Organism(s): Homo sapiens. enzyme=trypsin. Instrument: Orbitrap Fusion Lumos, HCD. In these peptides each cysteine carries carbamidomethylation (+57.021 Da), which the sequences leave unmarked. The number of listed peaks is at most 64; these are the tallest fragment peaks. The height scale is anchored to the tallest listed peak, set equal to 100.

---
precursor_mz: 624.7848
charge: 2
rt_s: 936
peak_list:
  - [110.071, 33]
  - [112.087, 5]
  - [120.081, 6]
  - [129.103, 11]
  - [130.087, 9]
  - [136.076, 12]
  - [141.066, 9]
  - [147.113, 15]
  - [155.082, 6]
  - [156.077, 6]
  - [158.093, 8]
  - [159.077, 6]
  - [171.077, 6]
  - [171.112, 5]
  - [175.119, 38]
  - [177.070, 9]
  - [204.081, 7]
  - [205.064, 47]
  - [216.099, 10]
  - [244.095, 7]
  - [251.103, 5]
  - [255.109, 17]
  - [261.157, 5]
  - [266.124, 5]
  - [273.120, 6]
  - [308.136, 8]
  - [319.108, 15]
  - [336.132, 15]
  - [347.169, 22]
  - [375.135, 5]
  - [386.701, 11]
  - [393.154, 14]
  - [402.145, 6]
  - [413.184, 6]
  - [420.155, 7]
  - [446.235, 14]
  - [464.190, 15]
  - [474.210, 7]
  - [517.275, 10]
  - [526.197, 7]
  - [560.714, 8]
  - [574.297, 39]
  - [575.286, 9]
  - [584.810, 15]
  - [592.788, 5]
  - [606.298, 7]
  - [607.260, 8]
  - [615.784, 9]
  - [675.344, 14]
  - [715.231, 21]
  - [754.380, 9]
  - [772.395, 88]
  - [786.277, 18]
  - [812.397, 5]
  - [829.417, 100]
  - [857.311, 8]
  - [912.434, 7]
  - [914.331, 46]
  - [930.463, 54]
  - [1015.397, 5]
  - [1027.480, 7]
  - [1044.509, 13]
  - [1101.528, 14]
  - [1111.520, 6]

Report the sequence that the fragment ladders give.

The uncharged mass of the precursor at m/z 624.7848 (2+) is 1247.555 Da.

In the y series, reading runs from the C-terminus and begins at water plus a proton (19.018):
y1 175.119: +156.101 = R
y3 347.169: +172.050 = possibly D + G (order not shown)
y4 446.235: +99.066 = V
y5 517.275: +71.040 = A
y6 574.297: +57.022 = G
y7 675.344: +101.047 = T
y8 772.395: +97.051 = P
y9 829.417: +57.022 = G
y10 930.463: +101.046 = T
y11 1044.509: +114.046 = N
y12 1101.528: +57.019 = G
Last y ion to MH+: 147.03 = M(+15.99)

b ladder, read from the N-terminal end, beginning with a proton (1.007):
b2 205.064: +204.057 = possibly G + M(+15.99) (order not shown)
b3 319.108: +114.044 = N
b4 420.155: +101.047 = T

Putting the steps together: M[Oxidation]GNTGPTGAV[172.050 Da]R. This is not a full sequence.

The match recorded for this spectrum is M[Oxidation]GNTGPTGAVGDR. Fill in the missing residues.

Gap 172.050 -> GD (172.048)
Whole peptide: calculated 1247.556 Da, measured 1247.555.

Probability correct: 99%
Annotated peaks:
m/z 829.42: y9
m/z 772.40: y8
m/z 930.46: y10
m/z 205.06: b2
m/z 574.30: y6
m/z 175.12: y1
m/z 347.17: y3
m/z 255.11: b3-CH4SO
m/z 319.11: b3
m/z 675.34: y7
m/z 446.24: y4
m/z 1101.53: y12
m/z 1044.51: y11
m/z 386.70: y8 2+
m/z 517.28: y5
m/z 216.10: internal NT
m/z 615.78: parent-H2O 2+
m/z 754.38: y8-H2O
m/z 177.07: a2
m/z 141.07: b2-CH4SO
m/z 158.09: y1-NH3
m/z 1027.48: y11-NH3
m/z 420.16: b4
m/z 159.08: internal TG
m/z 402.15: b4-H2O
m/z 273.12: y2-NH3
m/z 155.08: internal GP
m/z 171.11: internal AV
m/z 812.40: y9-NH3
m/z 112.09: Imm-R-NH3
m/z 592.79: parent-CH4SO 2+